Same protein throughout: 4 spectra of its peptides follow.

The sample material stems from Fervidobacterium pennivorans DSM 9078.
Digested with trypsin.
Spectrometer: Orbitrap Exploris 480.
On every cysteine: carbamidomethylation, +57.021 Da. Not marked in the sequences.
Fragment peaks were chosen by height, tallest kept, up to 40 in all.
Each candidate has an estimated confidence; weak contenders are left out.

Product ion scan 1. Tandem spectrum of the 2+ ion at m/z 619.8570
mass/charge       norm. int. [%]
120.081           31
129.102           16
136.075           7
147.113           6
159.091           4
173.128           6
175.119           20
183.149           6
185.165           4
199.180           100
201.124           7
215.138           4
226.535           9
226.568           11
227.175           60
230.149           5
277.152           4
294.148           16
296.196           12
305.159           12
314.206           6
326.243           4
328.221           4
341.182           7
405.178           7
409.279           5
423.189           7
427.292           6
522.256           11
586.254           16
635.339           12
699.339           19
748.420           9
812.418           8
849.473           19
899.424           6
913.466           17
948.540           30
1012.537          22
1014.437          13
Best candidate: IIVTLLYEM(ox)K
Confidence: high
Also possible: none close
Peak annotations: 147.113 = y1 +K | 294.148 = y2 +M(ox) | 423.189 = y3 +E | 586.254 = y4 +Y | 699.339 = y5 +L | 812.418 = y6 +L | 913.466 = y7 +T | 1012.537 = y8 +V | 227.175 = b2 +II | 326.243 = b3 +V | 427.292 = b4 +T | 129.102 = y1-H2O | 230.149 = y2-CH4SO | 405.178 = y3-H2O | 522.256 = y4-CH4SO | 635.339 = y5-CH4SO | 748.420 = y6-CH4SO | 849.473 = y7-CH4SO | 948.540 = y8-CH4SO | 409.279 = b4-H2O | 199.180 = a2 | 173.128 = int VT-CO | 201.124 = int VT | 215.138 = int TL | 277.152 = int LY | 296.196 = int IVT-H2O | 314.206 = int IVT | 328.221 = int TLL | 136.075 = immonium Y

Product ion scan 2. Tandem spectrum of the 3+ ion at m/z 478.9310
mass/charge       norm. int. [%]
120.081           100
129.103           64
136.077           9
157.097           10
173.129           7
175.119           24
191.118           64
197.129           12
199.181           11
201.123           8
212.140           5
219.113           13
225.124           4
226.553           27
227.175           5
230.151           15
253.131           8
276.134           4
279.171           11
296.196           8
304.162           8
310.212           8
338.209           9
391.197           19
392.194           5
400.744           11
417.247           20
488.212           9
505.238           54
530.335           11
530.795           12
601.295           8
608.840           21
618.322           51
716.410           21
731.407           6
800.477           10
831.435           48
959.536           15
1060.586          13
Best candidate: AFGVTKDWILER
Confidence: high
Also possible: none close
Peak annotations: 175.119 = y1 +R | 304.162 = y2 +E | 417.247 = y3 +L | 530.335 = y4 +I | 716.410 = y5 +W | 831.435 = y6 +D | 959.536 = y7 +K | 1060.586 = y8 +T | 530.795 = y8++ | 608.840 = y10++ +GV | 219.113 = b2 +AF | 276.134 = b3 +G | 191.118 = a2 | 129.103 = int GV-CO | 157.097 = int GV | 173.129 = int VT-CO | 199.181 = int IL-CO | 201.123 = int VT | 212.140 = int TK-H2O | 227.175 = int IL | 230.151 = int TK | 120.081 = immonium F

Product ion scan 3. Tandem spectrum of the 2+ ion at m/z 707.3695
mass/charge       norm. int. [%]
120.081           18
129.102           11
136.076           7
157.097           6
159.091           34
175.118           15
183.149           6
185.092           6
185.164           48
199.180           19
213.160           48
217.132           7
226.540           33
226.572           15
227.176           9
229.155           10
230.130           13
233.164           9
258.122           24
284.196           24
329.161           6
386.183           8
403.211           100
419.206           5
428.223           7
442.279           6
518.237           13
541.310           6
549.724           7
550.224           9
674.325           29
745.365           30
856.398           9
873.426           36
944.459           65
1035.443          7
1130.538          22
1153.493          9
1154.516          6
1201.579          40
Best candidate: IVAWAQAGVDPMR
Confidence: high
Also possible: none close
Peak annotations: 175.118 = y1 +R | 403.211 = y3 +PM | 518.237 = y4 +D | 674.325 = y6 +GV | 745.365 = y7 +A | 873.426 = y8 +Q | 944.459 = y9 +A | 1130.538 = y10 +W | 1201.579 = y11 +A | 213.160 = b2 +IV | 284.196 = b3 +A | 541.310 = b5 +WA | 386.183 = y3-NH3 | 856.398 = y8-NH3 | 185.164 = a2 | 129.102 = int GV-CO | 157.097 = int GV | 230.130 = int AW-CO | 258.122 = int AW | 329.161 = int AWA | 159.091 = immonium W

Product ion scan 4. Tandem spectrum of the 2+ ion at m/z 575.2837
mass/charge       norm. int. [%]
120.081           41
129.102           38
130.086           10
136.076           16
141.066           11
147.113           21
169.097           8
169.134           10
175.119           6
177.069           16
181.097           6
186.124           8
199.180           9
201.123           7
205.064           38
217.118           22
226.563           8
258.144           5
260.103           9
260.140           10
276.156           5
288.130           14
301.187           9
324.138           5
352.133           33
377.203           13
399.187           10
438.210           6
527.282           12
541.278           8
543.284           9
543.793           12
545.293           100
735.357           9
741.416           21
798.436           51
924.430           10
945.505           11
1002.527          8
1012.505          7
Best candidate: M(ox)GFGPVPATEK
Confidence: high
Also possible: none close
Peak annotations: 147.113 = y1 +K | 276.156 = y2 +E | 377.203 = y3 +T | 545.293 = y5 +PA | 741.416 = y7 +PV | 798.436 = y8 +G | 945.505 = y9 +F | 1002.527 = y10 +G | 205.064 = b2 +M(ox)G | 352.133 = b3 +F | 129.102 = y1-H2O | 130.086 = y1-NH3 | 258.144 = y2-H2O | 527.282 = y5-H2O | 141.066 = b2-CH4SO | 541.278 = b6-CH4SO | 177.069 = a2 | 324.138 = a3 | 543.284 = prec-CH4SO++ | 169.097 = int PA | 399.187 = int PATE | 120.081 = immonium F

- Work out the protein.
  Acetyl-CoA acetyltransferase (Ferpe_0219, H9UA27).

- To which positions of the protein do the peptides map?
  IVAWAQAGVDPMR (274-286), MGFGPVPATEK (287-297), AFGVTKDWILER (332-343), IIVTLLYEMK (364-373).

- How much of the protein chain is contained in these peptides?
  They account for 46 of the protein's 400 residues (12%).